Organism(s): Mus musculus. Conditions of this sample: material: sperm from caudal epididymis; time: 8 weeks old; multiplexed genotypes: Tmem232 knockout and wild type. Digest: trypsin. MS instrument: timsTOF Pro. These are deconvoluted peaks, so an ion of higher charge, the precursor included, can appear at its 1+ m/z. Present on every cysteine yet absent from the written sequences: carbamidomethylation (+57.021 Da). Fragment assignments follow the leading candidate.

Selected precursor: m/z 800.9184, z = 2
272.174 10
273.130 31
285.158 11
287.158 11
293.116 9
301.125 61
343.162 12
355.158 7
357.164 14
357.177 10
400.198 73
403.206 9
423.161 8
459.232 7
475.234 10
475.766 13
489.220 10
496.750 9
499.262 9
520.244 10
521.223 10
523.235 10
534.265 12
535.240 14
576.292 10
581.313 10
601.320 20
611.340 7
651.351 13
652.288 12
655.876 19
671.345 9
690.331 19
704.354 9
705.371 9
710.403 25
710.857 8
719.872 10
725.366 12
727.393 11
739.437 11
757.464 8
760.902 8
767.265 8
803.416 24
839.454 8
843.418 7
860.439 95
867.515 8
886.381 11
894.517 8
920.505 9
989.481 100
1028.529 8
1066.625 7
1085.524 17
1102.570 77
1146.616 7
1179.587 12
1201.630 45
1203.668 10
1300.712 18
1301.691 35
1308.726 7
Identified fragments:
475.234  y3 +HYR
576.292  y4 +T
690.331  y5 +N
803.416  y6 +L
860.439  y7 +G
989.481  y8 +E
1102.570  y9 +L
1201.630  y10 +V
601.320  y10²⁺
1300.712  y11 +V
301.125  b2 +NW
400.198  b3 +V
499.262  b4 +V
843.418  y7-NH3
1085.524  y9-NH3
273.130  a2
285.158  internal GLN
First choice: NWVVLEGLNTHYR
Assignment confidence: firm, 99%
Molecular formula: C73H109N21O20
Theoretical neutral mass: 1599.8158 Da
Share of listed intensity explained: 56%
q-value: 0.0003
Precursor neutral mass: 1599.822 Da
Stretches of unproven order: N1-W2, H11-R13